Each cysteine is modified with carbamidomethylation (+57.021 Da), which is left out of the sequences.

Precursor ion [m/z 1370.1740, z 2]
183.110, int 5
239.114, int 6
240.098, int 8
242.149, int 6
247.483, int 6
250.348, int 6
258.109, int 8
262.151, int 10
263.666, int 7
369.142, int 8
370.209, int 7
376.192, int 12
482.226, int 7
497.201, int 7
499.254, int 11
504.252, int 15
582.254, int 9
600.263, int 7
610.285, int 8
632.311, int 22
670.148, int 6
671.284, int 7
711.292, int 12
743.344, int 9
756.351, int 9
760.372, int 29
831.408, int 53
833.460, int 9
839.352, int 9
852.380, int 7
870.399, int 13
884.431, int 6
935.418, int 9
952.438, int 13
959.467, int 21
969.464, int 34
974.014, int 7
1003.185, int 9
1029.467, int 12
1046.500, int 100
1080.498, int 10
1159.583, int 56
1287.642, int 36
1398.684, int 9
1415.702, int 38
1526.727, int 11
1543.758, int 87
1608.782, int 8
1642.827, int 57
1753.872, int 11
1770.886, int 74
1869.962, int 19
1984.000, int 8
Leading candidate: LQQEQENVQVQQQLSQAQQQNSR
Posterior probability: 0.99
PTMs: none | Formula: C110H183N39O43 | Calculated mass: 2738.3332 Da | Precursor mass error: +0.1 ppm | Intensity explained: 85% | Cleavages seen: 19 of 22 | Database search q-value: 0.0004 | Measured neutral mass: 2738.333 Da | Residues whose order the peaks leave open: L1-Q2, Q5-E6, S22-R23
Peak identities:
183.110, int 5 [unknown]
239.114, int 6 [unknown]
240.098, int 8 [internal QE-H2O]
242.149, int 6 [b2]
247.483, int 6 [unknown]
250.348, int 6 [unknown]
258.109, int 8 [internal QE]
262.151, int 10 [y2]
263.666, int 7 [unknown]
369.142, int 8 [unknown]
370.209, int 7 [b3]
376.192, int 12 [y3]
482.226, int 7 [b4-NH3]
497.201, int 7 [unknown]
499.254, int 11 [b4]
504.252, int 15 [y4]
582.254, int 9 [unknown]
600.263, int 7 [unknown]
610.285, int 8 [b5-NH3]
632.311, int 22 [y5]
670.148, int 6 [unknown]
671.284, int 7 [unknown]
711.292, int 12 [unknown]
743.344, int 9 [y6-NH3]
756.351, int 9 [b6]
760.372, int 29 [y6]
831.408, int 53 [y7]
833.460, int 9 [unknown]
839.352, int 9 [unknown]
852.380, int 7 [b7-H2O]
870.399, int 13 [b7]
884.431, int 6 [unknown]
935.418, int 9 [unknown]
952.438, int 13 [b8-NH3]
959.467, int 21 [y8]
969.464, int 34 [b8]
974.014, int 7 [unknown]
1003.185, int 9 [unknown]
1029.467, int 12 [y9-NH3]
1046.500, int 100 [y9]
1080.498, int 10 [b9-NH3]
1159.583, int 56 [y10]
1287.642, int 36 [y11]
1398.684, int 9 [y12-NH3]
1415.702, int 38 [y12]
1526.727, int 11 [y13-NH3]
1543.758, int 87 [y13]
1608.782, int 8 [unknown]
1642.827, int 57 [y14]
1753.872, int 11 [y15-NH3]
1770.886, int 74 [y15]
1869.962, int 19 [y16]
1984.000, int 8 [y17]

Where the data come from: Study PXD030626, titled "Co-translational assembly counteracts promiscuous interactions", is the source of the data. Material from Saccharomyces cerevisiae was analysed. Conditions of this sample: material: affinity pull-down eluate. Proteolytic enzyme: trypsin. Acquired on Orbitrap Fusion Lumos. Note that fragments of known charge are reported as if singly charged.